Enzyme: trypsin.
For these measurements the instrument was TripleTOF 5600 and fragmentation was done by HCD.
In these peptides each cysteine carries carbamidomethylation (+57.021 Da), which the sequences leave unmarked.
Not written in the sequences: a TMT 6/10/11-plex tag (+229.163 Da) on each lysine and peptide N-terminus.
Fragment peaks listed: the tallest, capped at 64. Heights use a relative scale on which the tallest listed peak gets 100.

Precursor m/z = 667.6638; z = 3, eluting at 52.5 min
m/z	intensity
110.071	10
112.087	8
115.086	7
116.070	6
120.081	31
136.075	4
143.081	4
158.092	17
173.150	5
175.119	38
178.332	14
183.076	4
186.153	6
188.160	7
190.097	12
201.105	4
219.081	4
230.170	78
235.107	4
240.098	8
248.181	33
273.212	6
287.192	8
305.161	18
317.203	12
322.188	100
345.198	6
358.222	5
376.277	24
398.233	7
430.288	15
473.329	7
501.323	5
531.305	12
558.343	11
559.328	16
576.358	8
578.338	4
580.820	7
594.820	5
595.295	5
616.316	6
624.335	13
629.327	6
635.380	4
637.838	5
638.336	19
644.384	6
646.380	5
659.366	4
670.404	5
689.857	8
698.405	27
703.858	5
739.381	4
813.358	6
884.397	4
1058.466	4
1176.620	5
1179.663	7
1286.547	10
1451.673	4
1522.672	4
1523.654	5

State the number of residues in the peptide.
It contains 16 residues.

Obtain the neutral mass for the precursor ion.
In daltons, 1999.970, from (m/z − 1.00728) × 3.

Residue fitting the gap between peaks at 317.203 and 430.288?
The interval measures 113.085 and matches leucine or isoleucine (L/I), residue mass 113.084.

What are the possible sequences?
{"SLERPMSSASMASDFR": "very strong"}

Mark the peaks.
y2 322.188, intact tag 230.170, y1 175.119, immonium F 120.081, b4-NH3 698.405, b10++ 638.336, y2-NH3 305.161, y1-NH3 158.092, b3 559.328, b2 430.288, b1 317.203, y12 1286.547, immonium R-NH3 112.087, b5-NH3++ 398.233, b10-H2O++ 629.327, y7 813.358, b9++ 594.820, b4++ 358.222, b11++ 703.858, y10 1058.466, b12++ 739.381, y8 884.397, internal-MS 219.081

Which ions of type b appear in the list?
b1, b2, b3, b4, b9, b10, b11 and b12.